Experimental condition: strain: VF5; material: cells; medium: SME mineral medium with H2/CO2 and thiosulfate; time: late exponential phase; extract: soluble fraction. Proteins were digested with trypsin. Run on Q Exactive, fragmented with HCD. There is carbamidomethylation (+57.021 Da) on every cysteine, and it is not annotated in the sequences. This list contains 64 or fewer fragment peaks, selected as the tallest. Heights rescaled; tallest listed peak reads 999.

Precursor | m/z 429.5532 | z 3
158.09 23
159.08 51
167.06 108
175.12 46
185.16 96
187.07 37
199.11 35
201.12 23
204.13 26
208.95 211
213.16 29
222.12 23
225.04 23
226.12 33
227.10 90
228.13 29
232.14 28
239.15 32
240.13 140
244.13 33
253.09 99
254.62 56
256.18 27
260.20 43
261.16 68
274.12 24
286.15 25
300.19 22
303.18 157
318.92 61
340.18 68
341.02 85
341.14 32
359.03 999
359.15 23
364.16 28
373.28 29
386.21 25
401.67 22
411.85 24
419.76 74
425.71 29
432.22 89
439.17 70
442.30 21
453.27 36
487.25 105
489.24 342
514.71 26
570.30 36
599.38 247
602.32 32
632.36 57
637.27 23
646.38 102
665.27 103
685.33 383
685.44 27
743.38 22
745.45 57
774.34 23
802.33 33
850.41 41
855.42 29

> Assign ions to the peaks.
y1	175.12
y2	232.14
y3	303.18
y4	432.22
y5	489.24
y6	602.32
b2	256.18
b5	570.30
b6	685.33
b8	855.42
y1-17	158.09
y3-17	286.15
b2-17	239.15

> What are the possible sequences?
1. VRQEGDLGEAGR | 99%
Looks chimeric with: HDWPEHPENK/3 at m/z 430.19, with b2 253.09, y2 261.16, b3 439.17, y4 487.25, b5 665.27, b6 802.33, y7 850.41